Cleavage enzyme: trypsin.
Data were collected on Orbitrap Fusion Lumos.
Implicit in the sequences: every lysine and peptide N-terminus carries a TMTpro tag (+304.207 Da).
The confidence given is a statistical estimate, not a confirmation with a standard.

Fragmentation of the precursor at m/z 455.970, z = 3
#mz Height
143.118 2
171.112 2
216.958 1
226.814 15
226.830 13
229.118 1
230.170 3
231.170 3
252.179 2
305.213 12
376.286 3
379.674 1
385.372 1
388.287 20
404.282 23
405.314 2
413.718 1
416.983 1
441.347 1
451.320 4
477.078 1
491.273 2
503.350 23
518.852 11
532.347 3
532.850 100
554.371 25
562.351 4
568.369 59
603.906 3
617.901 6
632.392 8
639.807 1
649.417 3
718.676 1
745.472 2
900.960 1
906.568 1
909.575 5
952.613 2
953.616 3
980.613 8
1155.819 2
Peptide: VVEKAVL 99%
Formula: C51[13C]14H114N10[15N]4O16; Backbone bonds with an ion: 6 of 6; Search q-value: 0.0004; Precursor neutral mass: 1364.888 Da
Annotation: 532.850 = b4 2+, 568.369 = b5 2+, 404.282 = b1, 503.350 = b2, 305.213 = tag ion, 632.392 = b3, 617.901 = b6 2+, 562.351 = internal EK, 231.170 = y2, 376.286 = a1, 143.118 = internal AV-CO, 171.112 = internal AV, 229.118 = internal VE